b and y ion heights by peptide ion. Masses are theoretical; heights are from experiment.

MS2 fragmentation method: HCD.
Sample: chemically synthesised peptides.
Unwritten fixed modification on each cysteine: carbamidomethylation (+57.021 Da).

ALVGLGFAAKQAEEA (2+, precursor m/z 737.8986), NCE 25
[
#1 185.128|670 "b2"
#2 219.098|300 "y2"
#3 284.197|280 "b3"
#4 341.218|620 "b4"
#5 348.140|130 "y3"
#6 419.177|50 "y4"
#7 454.302|450 "b5"
#8 511.324|200 "b6"
#9 528.814|130 "b11(2+)"
#10 547.236|80 "y5"
#11 564.332|150 "b12(2+)"
#12 567.793|20 "y11(2+)"
#13 596.304|30 "y12(2+)"
#14 628.854|250 "b13(2+)"
#15 645.838|250 "y13(2+)"
#16 658.392|170 "b7"
#17 675.331|290 "y6"
#18 693.375|280 "b14(2+)"
#19 702.380|20 "y14(2+)"
#20 729.429|220 "b8"
#21 746.368|380 "y7"
#22 800.466|140 "b9"
#23 817.405|400 "y8"
#24 928.561|70 "b10"
#25 964.473|290 "y9"
#26 1021.495|1000 "y10"
#27 1056.620|140 "b11"
#28 1127.657|240 "b12"
#29 1134.579|120 "y11"
#30 1191.600|450 "y12"
#31 1256.700|360 "b13"
#32 1290.669|90 "y13"
]

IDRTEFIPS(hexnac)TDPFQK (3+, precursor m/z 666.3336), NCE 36
[
#1 147.113|110 "y1"
#2 275.171|190 "y2"
#3 385.219|50 "b3"
#4 422.240|90 "y3"
#5 519.293|1000 "y4"
#6 615.310|230 "b5"
#7 634.320|40 "y5"
#8 735.367|60 "y6"
#9 762.378|440 "b6"
#10 875.462|560 "b7"
#11 1122.531|30 "y8"
]

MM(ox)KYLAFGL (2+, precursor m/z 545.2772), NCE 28
[
#1 132.102|410 "y1"
#2 189.123|1000 "y2"
#3 279.083|160 "b2"
#4 336.192|340 "y3"
#5 407.178|70 "b3"
#6 407.229|100 "y4"
#7 451.219|120 "b7(2+)"
#8 479.730|70 "b8(2+)"
#9 570.241|100 "b4"
#10 683.326|200 "b5"
#11 754.363|430 "b6"
#12 811.471|360 "y7"
#13 901.431|510 "b7"
#14 958.507|360 "y8"
]

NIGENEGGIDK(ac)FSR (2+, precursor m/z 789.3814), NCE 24
[
#1 175.119|60 "y1"
#2 228.134|520 "b2"
#3 262.151|170 "y2"
#4 285.156|100 "b3"
#5 409.219|200 "y3"
#6 414.198|170 "b4"
#7 528.241|70 "b5"
#8 579.325|150 "y4"
#9 582.786|70 "y10(2+)"
#10 647.307|30 "y11(2+)"
#11 657.284|180 "b6"
#12 675.818|370 "y12(2+)"
#13 694.352|420 "y5"
#14 714.305|30 "b7"
#15 732.360|240 "y13(2+)"
#16 807.436|100 "y6"
#17 864.457|250 "y7"
#18 884.411|40 "b9"
#19 921.479|880 "y8"
#20 999.438|30 "b10"
#21 1050.521|260 "y9"
#22 1164.564|470 "y10"
#23 1169.543|30 "b11"
#24 1293.607|140 "y11"
#25 1316.612|20 "b12"
#26 1350.628|1000 "y12"
#27 1403.644|10 "b13"
]

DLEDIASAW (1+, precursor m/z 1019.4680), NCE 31
[
#1 205.097|100 "y1"
#2 229.118|510 "b2"
#3 276.134|60 "y2"
#4 358.161|480 "b3"
#5 363.166|30 "y3"
#6 434.203|30 "y4"
#7 473.188|1000 "b4"
#8 586.272|200 "b5"
#9 657.309|150 "b6"
#10 744.341|60 "b7"
]

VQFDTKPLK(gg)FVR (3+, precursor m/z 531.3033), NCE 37
[
#1 175.119|80 "y1"
#2 228.134|120 "b2"
#3 274.187|20 "y2"
#4 421.256|70 "y3"
#5 437.269|130 "y6(2+)"
#6 501.316|60 "y7(2+)"
#7 551.840|40 "y8(2+)"
#8 609.354|40 "y9(2+)"
#9 663.394|80 "y4"
#10 682.888|50 "y10(2+)"
#11 776.478|60 "y5"
#12 873.531|1000 "y6"
#13 1001.625|50 "y7"
#14 1102.673|40 "y8"
#15 1217.700|20 "y9"
]

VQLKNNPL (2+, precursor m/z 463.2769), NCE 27
[
#1 132.102|110 "y1"
#2 228.134|570 "b2"
#3 229.155|640 "y2"
#4 341.218|70 "b3"
#5 349.203|30 "b6(2+)"
#6 397.730|120 "b7(2+)"
#7 413.743|90 "y7(2+)"
#8 583.356|30 "b5"
#9 585.336|180 "y5"
#10 697.399|340 "b6"
#11 698.420|1000 "y6"
#12 826.478|100 "y7"
]

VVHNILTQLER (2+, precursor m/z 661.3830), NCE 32
[
#1 175.119|120 "y1"
#2 199.144|30 "b2"
#3 304.162|30 "y2"
#4 336.203|320 "b3"
#5 417.246|20 "y3"
#6 450.246|140 "b4"
#7 545.304|60 "y4"
#8 562.315|1000 "y9(2+)"
#9 563.330|100 "b5"
#10 611.849|90 "y10(2+)"
#11 646.352|200 "y5"
#12 676.414|20 "b6"
#13 759.436|420 "y6"
#14 872.520|310 "y7"
#15 986.563|620 "y8"
#16 1123.622|140 "y9"
]